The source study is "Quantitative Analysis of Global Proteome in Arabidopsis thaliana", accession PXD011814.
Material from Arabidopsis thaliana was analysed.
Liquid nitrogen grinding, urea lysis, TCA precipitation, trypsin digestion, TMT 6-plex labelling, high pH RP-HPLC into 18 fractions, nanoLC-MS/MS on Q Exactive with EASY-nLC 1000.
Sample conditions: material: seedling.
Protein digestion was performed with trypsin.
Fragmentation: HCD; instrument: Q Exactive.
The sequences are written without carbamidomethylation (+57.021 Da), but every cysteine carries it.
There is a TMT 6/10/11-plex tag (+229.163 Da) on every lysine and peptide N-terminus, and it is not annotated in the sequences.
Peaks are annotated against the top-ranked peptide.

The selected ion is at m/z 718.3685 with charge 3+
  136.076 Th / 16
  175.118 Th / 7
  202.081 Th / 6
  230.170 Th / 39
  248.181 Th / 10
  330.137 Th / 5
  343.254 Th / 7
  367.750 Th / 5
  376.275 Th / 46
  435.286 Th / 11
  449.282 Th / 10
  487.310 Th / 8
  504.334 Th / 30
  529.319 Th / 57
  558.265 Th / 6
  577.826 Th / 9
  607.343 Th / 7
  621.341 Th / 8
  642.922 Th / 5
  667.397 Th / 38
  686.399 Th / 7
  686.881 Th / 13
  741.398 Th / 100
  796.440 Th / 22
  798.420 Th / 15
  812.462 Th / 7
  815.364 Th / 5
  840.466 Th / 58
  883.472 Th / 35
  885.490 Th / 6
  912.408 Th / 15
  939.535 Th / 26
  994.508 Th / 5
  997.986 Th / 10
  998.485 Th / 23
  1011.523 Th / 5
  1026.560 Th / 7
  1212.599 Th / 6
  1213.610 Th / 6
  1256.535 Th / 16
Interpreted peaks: 175.118 [y1] | 558.265 [y4] | 815.364 [y7] | 912.408 [y8] | 1256.535 [y11] | 367.750 [b2²⁺] | 449.282 [b3²⁺] | 577.826 [b5²⁺] | 621.341 [b6²⁺] | 798.420 [b10²⁺] | 136.076 [Imm-Y] | 230.170 [cleaved tag]
First choice: FKYPCSPGAEYYGR - high
Mass error: +0.9 ppm
Backbone bonds with an ion: 7 of 13
Order not fixed by the main ion series: F1-K2, P4-C5, G8-E10, Y11-G13
Another precursor seems to contribute: LADPDVVSNQSEYQK (3+), giving 376.275 [y1] | 504.334 [y2] | 529.319 [b3] | 667.397 [y3] | 741.398 [b5] | 796.440 [y4] | 840.466 [b6] | 883.472 [y5] | 939.535 [b7] | 1011.523 [y6] | 1026.560 [b8] | 1212.599 [y8]